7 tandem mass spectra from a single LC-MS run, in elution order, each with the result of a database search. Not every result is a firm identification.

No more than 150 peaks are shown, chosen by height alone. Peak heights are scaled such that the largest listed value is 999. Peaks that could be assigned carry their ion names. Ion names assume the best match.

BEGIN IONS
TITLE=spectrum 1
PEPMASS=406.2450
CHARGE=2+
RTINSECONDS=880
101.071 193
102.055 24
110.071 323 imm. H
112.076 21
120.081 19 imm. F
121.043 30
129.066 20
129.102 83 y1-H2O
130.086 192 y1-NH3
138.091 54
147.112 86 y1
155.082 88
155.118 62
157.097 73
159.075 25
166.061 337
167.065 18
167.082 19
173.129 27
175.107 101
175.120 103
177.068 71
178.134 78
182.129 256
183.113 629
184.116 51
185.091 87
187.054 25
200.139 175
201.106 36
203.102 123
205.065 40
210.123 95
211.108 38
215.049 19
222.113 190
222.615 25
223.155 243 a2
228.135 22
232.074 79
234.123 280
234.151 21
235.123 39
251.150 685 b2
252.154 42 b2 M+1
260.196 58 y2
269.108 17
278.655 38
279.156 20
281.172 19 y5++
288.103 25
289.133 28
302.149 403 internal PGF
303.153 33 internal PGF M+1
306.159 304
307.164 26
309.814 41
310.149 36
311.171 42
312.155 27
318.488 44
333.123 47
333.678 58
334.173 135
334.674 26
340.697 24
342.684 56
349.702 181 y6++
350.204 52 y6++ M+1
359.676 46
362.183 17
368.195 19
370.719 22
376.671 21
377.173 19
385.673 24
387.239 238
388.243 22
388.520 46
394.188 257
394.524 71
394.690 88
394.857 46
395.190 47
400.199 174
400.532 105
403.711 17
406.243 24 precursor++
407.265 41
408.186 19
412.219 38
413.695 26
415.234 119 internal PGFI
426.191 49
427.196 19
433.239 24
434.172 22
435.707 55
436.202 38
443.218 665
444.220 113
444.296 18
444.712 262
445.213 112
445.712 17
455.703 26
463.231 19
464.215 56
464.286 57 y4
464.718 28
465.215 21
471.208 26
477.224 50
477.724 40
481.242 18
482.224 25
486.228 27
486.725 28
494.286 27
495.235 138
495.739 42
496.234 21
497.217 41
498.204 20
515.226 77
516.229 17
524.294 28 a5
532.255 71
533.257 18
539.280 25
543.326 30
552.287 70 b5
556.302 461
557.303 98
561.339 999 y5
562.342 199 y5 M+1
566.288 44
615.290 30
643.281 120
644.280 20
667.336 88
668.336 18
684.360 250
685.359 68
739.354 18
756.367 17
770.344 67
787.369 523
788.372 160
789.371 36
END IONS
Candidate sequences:
1) LHPGFIK: 65%
Further peaks fit a co-eluting peptide: QVTTCQLHMR (3+, m/z 406.20): 175.120: y1; 228.135: b2; 306.159: y2; 443.218: y3; 556.302: y4; 684.360: y5; 787.369: y6

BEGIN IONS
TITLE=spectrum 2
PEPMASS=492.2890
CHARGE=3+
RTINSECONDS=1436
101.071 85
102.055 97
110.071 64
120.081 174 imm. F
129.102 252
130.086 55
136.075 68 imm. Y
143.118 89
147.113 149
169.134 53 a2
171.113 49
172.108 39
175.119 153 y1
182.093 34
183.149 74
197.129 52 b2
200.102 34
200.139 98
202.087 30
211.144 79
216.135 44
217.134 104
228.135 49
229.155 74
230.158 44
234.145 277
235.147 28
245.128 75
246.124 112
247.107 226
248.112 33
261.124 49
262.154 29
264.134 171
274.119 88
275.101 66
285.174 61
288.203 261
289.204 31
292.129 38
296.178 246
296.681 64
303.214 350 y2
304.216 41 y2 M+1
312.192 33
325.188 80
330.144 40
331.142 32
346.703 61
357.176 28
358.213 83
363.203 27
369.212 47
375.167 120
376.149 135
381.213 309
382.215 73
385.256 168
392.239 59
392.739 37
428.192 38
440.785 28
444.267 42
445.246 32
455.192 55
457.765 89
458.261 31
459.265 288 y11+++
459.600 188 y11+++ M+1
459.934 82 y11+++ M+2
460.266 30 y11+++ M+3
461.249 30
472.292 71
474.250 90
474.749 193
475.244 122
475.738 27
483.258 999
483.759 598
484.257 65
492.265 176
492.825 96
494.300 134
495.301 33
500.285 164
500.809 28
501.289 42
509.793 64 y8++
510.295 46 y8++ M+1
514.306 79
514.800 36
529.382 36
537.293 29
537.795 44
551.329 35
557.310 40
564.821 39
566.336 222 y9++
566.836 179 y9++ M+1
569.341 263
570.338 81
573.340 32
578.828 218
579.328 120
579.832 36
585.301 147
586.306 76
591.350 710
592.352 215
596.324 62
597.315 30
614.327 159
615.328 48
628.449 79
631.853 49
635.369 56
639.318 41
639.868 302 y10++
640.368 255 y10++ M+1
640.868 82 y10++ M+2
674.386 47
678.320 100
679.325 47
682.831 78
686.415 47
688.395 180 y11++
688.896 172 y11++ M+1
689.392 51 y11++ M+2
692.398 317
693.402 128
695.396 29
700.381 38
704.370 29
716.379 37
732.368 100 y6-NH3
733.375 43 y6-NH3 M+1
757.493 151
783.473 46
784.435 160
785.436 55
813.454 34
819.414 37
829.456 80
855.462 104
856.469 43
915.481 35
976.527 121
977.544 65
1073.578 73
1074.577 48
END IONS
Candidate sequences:
1) VPFIIRYPADKR: 90%
Theoretical neutral mass: 1473.8456 Da; Mass error: -0.3 ppm; Order not shown by the fragments: I5-D10
Further peaks fit a co-eluting peptide: QYTPLFSK (2+, m/z 492.26): 147.113: y1; 234.145: y2; 292.129: b2; 381.213: y3; 494.300: y4; 591.350: y5; 692.398: y6; 855.462: y7

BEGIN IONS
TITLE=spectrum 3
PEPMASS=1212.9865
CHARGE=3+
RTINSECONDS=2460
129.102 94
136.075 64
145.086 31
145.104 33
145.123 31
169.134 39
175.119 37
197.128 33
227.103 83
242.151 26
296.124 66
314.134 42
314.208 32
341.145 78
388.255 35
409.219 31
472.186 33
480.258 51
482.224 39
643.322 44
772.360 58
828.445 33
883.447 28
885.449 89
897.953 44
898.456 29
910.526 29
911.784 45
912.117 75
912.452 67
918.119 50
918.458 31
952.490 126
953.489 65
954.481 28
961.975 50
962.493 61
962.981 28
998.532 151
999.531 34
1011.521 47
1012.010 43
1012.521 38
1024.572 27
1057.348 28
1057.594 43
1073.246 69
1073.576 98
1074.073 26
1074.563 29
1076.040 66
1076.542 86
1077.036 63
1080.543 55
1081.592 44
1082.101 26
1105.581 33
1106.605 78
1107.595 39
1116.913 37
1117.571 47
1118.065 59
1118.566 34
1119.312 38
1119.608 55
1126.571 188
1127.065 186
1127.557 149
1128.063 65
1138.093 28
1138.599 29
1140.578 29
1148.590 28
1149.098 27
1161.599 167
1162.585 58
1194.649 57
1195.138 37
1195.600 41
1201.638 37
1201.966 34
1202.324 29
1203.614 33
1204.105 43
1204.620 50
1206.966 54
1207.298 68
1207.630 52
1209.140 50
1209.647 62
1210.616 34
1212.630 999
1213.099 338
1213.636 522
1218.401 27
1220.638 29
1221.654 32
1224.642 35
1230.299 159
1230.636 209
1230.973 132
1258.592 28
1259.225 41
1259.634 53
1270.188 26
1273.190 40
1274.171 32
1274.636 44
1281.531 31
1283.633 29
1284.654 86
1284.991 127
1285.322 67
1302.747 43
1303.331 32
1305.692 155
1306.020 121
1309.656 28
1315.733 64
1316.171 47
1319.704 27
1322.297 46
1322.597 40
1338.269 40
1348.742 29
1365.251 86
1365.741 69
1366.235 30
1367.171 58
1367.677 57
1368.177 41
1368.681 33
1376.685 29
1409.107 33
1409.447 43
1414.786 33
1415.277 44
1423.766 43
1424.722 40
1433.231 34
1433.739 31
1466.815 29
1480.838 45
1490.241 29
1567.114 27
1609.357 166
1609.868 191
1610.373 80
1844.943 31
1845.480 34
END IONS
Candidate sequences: none found

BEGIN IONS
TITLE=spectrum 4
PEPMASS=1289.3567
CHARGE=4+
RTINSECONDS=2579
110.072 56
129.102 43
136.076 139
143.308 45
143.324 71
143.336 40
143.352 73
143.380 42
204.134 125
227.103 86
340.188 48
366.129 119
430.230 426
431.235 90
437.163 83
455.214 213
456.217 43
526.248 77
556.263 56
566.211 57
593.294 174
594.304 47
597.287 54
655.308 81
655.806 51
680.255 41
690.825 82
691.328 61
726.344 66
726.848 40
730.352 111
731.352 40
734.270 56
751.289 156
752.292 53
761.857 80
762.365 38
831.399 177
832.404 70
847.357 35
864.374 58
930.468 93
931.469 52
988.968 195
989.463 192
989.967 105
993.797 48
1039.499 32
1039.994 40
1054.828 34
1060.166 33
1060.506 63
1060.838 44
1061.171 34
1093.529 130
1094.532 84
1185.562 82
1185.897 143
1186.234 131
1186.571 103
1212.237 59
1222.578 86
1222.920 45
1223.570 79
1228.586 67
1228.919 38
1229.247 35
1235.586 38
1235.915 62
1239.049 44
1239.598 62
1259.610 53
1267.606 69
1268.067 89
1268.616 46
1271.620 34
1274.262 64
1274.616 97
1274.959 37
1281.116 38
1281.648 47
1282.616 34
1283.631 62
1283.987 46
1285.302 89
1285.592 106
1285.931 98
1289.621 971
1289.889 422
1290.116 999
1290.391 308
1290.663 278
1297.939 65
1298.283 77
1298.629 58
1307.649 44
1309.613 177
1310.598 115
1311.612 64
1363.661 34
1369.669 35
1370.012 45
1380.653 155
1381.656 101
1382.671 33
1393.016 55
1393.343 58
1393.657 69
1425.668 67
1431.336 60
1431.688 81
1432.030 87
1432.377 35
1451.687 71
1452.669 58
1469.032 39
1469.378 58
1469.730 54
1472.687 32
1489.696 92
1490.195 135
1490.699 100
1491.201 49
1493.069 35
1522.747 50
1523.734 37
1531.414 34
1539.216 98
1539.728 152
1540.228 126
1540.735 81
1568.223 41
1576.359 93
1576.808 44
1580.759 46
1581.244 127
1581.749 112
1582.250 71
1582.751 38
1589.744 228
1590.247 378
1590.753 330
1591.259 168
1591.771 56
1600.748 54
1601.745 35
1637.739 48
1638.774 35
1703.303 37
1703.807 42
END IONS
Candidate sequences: no reliable match

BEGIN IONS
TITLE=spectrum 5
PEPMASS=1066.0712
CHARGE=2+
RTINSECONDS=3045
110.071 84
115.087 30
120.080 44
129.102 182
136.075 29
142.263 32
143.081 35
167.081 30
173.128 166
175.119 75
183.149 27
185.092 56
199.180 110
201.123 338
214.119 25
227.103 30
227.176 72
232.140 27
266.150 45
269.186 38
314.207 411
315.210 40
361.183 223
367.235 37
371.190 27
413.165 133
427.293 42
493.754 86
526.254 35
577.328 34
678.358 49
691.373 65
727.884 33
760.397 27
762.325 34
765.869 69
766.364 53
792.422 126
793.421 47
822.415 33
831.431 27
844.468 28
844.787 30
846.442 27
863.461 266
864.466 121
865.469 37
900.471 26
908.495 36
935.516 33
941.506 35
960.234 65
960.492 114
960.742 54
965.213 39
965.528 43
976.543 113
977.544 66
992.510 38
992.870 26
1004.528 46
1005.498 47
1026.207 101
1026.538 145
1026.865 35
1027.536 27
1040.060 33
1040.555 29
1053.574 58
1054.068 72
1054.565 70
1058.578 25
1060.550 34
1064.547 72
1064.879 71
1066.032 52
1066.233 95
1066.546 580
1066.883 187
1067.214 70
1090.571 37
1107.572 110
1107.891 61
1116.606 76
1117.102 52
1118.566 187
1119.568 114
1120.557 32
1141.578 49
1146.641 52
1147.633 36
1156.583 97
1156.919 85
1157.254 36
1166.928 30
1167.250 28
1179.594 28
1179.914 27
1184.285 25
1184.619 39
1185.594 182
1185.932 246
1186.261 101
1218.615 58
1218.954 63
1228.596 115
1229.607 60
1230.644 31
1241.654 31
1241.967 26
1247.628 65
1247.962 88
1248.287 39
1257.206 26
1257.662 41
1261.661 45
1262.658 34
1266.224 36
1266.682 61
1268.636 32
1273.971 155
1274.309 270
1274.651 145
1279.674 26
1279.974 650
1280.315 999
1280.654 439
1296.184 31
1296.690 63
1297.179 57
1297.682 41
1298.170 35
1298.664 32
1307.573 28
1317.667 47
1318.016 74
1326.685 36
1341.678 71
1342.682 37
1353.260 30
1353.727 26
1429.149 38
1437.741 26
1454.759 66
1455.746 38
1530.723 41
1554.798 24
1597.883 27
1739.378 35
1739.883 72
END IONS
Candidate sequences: not identified

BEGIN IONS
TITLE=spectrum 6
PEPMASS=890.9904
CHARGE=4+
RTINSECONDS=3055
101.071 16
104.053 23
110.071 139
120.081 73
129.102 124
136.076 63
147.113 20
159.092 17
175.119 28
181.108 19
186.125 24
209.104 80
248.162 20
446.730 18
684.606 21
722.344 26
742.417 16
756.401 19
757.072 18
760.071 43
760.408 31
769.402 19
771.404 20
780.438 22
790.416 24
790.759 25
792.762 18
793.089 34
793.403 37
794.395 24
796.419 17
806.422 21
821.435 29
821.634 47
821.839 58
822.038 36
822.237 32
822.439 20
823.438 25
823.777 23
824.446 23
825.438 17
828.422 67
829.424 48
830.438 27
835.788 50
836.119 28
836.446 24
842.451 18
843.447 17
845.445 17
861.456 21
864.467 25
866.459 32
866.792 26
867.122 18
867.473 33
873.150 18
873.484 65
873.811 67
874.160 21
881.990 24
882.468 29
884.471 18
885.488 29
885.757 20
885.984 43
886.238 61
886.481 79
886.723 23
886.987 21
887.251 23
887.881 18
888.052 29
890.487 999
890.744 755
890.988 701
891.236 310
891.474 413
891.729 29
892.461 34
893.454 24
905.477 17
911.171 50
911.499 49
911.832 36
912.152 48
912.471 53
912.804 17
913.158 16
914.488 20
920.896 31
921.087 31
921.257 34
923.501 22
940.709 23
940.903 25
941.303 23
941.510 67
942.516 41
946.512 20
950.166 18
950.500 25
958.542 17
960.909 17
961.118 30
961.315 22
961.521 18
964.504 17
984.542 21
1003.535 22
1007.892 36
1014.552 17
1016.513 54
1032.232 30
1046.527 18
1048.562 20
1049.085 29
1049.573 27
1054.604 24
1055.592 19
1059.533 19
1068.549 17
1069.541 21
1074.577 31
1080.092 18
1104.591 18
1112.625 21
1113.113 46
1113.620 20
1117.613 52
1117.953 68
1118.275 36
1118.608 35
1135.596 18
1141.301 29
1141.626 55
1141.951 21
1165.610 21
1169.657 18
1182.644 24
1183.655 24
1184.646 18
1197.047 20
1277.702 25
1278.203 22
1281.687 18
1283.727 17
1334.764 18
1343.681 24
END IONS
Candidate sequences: unassigned

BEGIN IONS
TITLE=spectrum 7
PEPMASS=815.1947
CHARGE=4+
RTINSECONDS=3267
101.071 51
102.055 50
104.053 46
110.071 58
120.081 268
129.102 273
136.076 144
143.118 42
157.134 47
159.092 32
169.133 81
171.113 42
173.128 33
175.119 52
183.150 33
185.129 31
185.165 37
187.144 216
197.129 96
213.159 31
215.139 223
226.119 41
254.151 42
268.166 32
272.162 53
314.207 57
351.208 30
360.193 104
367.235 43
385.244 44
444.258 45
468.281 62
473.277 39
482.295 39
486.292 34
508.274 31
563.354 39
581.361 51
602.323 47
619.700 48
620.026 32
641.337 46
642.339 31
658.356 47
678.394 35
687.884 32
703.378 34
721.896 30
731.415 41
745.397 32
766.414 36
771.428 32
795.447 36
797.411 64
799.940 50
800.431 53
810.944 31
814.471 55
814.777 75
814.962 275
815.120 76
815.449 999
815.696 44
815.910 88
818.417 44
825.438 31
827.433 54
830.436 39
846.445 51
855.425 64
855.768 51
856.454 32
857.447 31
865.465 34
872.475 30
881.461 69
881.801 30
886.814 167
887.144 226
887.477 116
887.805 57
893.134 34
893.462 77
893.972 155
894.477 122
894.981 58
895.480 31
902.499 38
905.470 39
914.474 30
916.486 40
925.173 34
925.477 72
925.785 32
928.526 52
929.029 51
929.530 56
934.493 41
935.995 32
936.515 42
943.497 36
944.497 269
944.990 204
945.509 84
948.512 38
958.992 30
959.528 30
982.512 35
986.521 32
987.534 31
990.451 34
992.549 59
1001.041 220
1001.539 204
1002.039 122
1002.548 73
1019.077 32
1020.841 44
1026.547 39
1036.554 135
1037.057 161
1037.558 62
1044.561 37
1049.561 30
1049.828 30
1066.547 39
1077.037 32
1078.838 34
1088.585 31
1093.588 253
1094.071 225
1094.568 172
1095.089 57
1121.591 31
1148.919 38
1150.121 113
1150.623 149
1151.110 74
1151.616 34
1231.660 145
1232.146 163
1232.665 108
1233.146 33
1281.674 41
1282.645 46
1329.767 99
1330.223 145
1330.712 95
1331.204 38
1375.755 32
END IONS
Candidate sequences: none found

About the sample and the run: Organism: Akkermansia muciniphila ATCC BAA-835. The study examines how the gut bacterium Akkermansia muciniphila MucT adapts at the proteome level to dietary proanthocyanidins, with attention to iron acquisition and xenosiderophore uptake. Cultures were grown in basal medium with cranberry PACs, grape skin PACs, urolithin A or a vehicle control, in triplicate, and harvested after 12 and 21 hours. Experimental condition: strain: MucT (ATCC BAA-835); material: cells; medium: basal medium; treatment: vehicle control; time: 21 h. Protease: trypsin. The spectra come from Orbitrap Exploris 480, and fragmentation was by HCD.